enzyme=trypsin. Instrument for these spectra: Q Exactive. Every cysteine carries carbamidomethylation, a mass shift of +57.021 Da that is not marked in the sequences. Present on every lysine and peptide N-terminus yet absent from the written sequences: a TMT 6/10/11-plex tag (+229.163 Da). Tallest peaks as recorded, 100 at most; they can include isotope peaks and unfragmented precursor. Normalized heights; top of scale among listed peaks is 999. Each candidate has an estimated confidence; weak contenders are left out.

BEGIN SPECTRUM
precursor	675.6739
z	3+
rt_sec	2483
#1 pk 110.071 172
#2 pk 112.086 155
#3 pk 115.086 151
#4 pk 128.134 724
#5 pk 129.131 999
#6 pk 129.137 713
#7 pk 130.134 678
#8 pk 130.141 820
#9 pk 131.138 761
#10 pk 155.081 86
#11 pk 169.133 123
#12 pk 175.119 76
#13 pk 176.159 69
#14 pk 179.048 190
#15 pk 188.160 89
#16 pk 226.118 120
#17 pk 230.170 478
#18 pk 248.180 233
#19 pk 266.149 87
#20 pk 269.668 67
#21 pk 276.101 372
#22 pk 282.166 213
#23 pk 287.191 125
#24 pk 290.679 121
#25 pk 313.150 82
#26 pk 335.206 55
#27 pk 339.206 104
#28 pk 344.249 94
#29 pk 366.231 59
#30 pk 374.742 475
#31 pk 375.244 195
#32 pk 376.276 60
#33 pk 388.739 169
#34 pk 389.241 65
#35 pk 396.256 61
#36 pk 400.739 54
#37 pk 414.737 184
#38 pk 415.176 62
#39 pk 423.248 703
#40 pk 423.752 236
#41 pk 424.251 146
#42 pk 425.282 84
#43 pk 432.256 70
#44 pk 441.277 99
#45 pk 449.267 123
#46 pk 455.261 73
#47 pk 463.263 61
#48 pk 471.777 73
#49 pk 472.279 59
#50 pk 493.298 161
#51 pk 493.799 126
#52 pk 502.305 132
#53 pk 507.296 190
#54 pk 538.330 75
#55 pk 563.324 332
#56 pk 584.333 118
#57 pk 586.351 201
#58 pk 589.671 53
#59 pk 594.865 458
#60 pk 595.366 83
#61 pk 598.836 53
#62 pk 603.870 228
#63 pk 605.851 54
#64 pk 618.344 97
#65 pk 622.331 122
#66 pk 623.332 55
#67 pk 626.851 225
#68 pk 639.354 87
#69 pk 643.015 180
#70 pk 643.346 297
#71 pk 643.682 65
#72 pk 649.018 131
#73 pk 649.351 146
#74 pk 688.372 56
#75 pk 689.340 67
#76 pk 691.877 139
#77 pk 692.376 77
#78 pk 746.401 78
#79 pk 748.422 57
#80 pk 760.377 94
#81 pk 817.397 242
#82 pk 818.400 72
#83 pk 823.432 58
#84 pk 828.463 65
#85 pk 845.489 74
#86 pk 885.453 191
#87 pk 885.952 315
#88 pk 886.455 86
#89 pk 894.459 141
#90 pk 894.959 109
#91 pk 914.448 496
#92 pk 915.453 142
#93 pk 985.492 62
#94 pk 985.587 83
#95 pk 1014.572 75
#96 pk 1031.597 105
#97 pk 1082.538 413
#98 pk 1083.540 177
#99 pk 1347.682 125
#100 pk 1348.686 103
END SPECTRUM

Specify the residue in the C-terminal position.
That is cysteine (C).

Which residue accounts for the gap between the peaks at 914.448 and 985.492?
Measured gap 71.044 versus residue mass 71.037: a match to alanine (A).

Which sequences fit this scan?
GHRPVS[+79.9663]PAPGASGLRPC
Probability: 0.99

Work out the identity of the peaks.
H immonium = 110.071, R-17 immonium = 112.086, tag reporter = 128.134, tag reporter = 129.131, tag reporter = 129.137, tag reporter = 130.134, tag reporter = 130.141, tag reporter = 131.138, y1 = 179.048, APG internal = 226.118, intact tag = 230.170, PAP internal = 266.149, y2 = 276.101, b3-17^2 = 282.166, b1 = 287.191, b3^2 = 290.679, PGAS internal = 313.150, b4^2 = 339.206, b5^2 = 388.739, b5^2 isotope = 389.241, a2 = 396.256, y3-17 = 415.176, b6-98^2 = 423.248, b6-98^2 isotope = 423.752, b6-98^2 2nd isotope = 424.251, b7-98^2 = 471.777, b7-98^2 isotope = 472.279, b8-98^2 = 507.296, b3-17 = 563.324, b10-98^2 = 584.333, precursor-98^3 = 643.015, precursor-98^3 isotope = 643.346, precursor-98^3 2nd isotope = 643.682, y6 = 689.340, b13-98^2 = 691.877, b13-98^2 isotope = 692.376, b14-98^2 = 748.422, y7 = 760.377, y8 = 817.397, y8 isotope = 818.400, b6-98 = 845.489, y9 = 914.448, y9 isotope = 915.453, y10 = 985.492, y11 = 1082.538, y11 isotope = 1083.540, y14-98 = 1347.682, y14-98 isotope = 1348.686

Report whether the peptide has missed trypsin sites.
The peptide contains none.

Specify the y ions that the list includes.
y1, y2, y6, y7, y8, y9, y10 and y11.

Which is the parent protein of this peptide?
Zinc finger protein Rlf (RLF, Q13129), residues 36 to 52.